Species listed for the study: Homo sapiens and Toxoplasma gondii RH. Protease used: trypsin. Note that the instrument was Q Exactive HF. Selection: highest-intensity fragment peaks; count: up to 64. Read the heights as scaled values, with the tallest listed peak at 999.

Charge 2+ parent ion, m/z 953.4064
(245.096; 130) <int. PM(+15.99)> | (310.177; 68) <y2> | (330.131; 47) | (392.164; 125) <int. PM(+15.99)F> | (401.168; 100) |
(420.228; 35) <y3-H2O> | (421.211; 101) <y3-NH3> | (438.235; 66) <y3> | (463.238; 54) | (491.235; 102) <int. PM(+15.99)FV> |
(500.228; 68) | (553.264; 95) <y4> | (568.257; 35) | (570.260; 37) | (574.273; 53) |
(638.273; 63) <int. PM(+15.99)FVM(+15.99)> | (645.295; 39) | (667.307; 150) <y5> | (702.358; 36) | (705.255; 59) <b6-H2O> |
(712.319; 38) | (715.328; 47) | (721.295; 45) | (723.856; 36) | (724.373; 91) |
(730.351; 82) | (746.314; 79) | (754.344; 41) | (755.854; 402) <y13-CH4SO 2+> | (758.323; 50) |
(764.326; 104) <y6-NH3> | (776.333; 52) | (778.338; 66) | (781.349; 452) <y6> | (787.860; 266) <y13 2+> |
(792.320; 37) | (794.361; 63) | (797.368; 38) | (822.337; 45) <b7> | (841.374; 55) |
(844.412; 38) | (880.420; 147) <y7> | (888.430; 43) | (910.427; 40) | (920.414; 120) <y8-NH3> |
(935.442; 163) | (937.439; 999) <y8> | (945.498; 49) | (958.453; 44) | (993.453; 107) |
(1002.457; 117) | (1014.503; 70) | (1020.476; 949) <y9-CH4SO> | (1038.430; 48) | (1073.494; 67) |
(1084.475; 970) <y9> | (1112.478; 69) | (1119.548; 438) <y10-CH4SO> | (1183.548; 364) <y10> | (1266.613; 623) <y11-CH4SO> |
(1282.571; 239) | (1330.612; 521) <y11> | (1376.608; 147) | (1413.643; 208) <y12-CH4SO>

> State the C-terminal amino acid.
Lysine, symbol K.

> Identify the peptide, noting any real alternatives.
DDTPM(+15.99)FVM(+15.99)GVNNDQYK (99%)